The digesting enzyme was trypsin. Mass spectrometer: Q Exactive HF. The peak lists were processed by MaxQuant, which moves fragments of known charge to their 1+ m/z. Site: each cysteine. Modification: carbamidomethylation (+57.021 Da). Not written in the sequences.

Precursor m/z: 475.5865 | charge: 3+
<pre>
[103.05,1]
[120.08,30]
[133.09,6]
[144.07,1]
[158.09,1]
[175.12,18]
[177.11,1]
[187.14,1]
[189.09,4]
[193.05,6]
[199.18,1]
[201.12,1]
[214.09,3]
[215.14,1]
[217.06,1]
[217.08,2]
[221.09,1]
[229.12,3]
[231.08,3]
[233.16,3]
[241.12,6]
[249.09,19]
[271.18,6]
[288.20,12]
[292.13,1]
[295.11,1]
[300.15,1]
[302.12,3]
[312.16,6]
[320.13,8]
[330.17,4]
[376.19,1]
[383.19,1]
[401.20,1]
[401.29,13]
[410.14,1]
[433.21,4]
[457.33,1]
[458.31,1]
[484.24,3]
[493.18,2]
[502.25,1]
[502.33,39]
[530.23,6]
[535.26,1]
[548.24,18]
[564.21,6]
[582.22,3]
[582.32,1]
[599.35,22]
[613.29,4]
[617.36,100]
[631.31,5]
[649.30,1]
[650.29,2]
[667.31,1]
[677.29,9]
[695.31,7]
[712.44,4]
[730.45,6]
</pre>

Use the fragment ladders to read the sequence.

From precursor m/z 475.5865 and charge 3+, the neutral mass comes to 1423.738 Da.

We read the y series from the C-terminus, starting from water plus a proton (19.018):
y1 175.12: +156.10 = R
y2 288.20: +113.08 = L/I
y3 401.29: +113.09 = L/I
y4 502.33: +101.04 = T
y5 617.36: +115.03 = D
y6 730.45: +113.09 = L/I
Remainder from the last y ion to MH+: 694.29 = a stretch that the mass alone does not identify

Take a proton (1.007) as the start and read the b series from the N-terminus:
b2 249.09: +248.08 = maybe M(+15.99) + T; order not shown
b3 320.13: +71.04 = A
b4 433.21: +113.08 = L/I
b5 548.24: +115.03 = D
b6 695.31: +147.07 = F

Combined: [248.08 Da]ALDFLDTLLR. These steps give only the mass of each gap. L is written for L/I.

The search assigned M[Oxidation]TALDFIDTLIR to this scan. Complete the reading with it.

M[Oxidation]T accounts for the 248.08 gap (calc. 248.083).
The whole peptide comes to 1423.738 Da, against 1423.738 measured.

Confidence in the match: near certain, 99%
Ion assignments: 120.08: imm. F, 158.09: y1-17, 175.12: y1, 187.14: int(TL-28), 189.09: int(DT-28), 201.12: int(LD-28), 215.14: int(TL), 217.08: int(DT), 221.09: a2, 229.12: int(LD), 231.08: b2-18, 249.09: b2, 271.18: y2-17, 288.20: y2, 292.13: a3, 300.15: int(ALD), 302.12: b3-18, 312.16: int(IDT-18), 320.13: b3, 330.17: int(IDT), 376.19: int(LDF), 401.20: int(TALD), 401.29: y3, 433.21: b4, 502.33: y4, 530.23: b5-18, 548.24: b5, 599.35: y5-18, 617.36: y5, 631.31: b6-64, 667.31: a6, 677.29: b6-18, 695.31: b6, 712.44: y6-18, 730.45: y6